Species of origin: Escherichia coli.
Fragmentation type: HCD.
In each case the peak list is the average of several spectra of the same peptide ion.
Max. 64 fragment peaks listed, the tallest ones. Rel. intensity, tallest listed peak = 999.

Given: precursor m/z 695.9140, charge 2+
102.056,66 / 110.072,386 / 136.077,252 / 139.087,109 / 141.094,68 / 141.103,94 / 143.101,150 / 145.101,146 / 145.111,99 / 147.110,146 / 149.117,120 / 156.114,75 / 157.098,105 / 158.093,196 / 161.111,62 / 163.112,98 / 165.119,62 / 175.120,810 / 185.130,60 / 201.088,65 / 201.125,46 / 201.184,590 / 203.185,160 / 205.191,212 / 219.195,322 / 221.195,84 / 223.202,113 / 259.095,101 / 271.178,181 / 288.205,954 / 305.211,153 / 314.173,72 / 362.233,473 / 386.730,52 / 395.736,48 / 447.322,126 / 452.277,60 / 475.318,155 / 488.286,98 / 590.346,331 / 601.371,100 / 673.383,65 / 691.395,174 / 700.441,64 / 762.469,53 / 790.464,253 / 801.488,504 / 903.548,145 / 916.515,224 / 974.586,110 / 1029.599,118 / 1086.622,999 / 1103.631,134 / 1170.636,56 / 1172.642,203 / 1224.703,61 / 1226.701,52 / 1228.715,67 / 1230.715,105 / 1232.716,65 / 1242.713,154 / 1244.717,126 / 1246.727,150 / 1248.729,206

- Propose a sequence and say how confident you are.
  [iTRAQ8plex]-GIDTVLAELR
Match confidence: near certain
Not ruled out: none found

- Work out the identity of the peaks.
  - 288.205: y2
- 175.120: y1
- 801.488: y7
- 362.233: b1
- 590.346: b3
- 790.464: b5
- 916.515: y8
- 158.093: y1-NH3
- 271.178: y2-NH3
- 691.395: b4
- 475.318: b2
- 305.211: tag ion
- 903.548: b6
- 1103.631: b8
- 447.322: a2
- 1029.599: y9
- 974.586: b7
- 601.371: y5
- 488.286: y4
- 314.173: int LAE
- 102.056: immonium E
- 673.383: b4-H2O
- 201.088: int AE
- 700.441: y6
- 185.130: int LA
- 762.469: a5
- 201.125: int TV

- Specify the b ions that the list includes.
  b1, b2, b3, b4, b5, b6, b7 and b8.

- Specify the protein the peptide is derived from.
  Large ribosomal subunit protein bL28 (rpmB, P0A7M2), residues 63 to 72.

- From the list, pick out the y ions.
  y1, y2, y4, y5, y6, y7, y8 and y9.